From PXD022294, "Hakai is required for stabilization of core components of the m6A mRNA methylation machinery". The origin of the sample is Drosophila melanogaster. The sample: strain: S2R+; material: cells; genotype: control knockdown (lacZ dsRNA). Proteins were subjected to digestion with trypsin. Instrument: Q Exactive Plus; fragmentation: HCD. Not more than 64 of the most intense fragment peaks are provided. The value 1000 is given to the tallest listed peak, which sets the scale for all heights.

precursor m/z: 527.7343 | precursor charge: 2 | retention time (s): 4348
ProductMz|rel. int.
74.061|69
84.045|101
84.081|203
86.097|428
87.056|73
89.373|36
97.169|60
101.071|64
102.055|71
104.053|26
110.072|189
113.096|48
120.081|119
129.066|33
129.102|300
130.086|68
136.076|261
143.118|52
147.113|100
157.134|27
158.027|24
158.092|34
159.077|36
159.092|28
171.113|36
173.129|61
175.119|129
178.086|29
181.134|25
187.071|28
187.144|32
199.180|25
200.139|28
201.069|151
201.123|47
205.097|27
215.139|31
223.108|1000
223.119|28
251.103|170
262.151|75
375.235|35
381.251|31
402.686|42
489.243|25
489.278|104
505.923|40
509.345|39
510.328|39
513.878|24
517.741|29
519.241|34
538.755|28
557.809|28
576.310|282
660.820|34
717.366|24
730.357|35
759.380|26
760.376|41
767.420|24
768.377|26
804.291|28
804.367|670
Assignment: SYC[+125.0477]SNISR (0.99)
PTMs: N-ethylmaleimide on C3
Molecular formula: C43H67N13O16S
Theoretical neutral mass: 1053.4549 Da
Precursor mass error: -0.9 ppm
Bond coverage: 6 of 7
Observed mass: 1053.454 Da
Residues whose order the peaks leave open: S1-Y2
Ions assigned:
immonium L/I: 86.097
immonium N: 87.056
immonium Y: 136.076
y1-NH3: 158.092
internal IS-CO: 173.129
y1: 175.119
internal IS: 201.123
a2: 223.108
b2: 251.103
y2: 262.151
y3: 375.235
y6^2+: 402.686
y4: 489.278
y5: 576.310
y6: 804.367